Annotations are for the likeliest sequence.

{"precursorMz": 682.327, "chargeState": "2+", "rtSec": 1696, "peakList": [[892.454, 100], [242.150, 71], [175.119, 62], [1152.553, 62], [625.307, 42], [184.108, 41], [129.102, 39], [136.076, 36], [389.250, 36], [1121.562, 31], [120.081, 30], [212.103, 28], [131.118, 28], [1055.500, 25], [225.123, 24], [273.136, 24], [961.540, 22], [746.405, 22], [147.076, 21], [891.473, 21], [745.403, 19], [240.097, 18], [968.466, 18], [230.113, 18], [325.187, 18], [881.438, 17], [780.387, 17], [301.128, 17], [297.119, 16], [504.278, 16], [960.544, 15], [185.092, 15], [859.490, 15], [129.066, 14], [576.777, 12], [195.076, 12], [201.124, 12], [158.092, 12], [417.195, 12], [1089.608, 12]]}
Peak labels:
175.119,y1 +R
780.387,y6
881.438,y7 +T
968.466,y8 +S
1055.500,y9 +S
1152.553,y10 +P
576.777,y10++
625.307,y11++ +P
212.103,b2 +NP
158.092,y1-NH3
195.076,b2-NH3
184.108,a2
136.076,Imm-Y
Candidate peptides:
  NPPSSTYEEALR (very strong)
Calculated monoisotopic mass: 1362.6416 Da
Bonds covered: 7 of 11
Species: Mus musculus
Specificity: one end was not made by the enzyme
Residues whose order the peaks leave open: Y7-L11

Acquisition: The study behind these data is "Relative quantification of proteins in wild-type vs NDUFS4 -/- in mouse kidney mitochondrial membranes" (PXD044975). The sample derives from Mus musculus. Conditions of this sample: material: kidney mitochondrial membranes; genotype: wild type; health: healthy; time: age 4-5 weeks. Protein digestion was performed with trypsin. Spectra were recorded on Q Exactive HF using HCD fragmentation.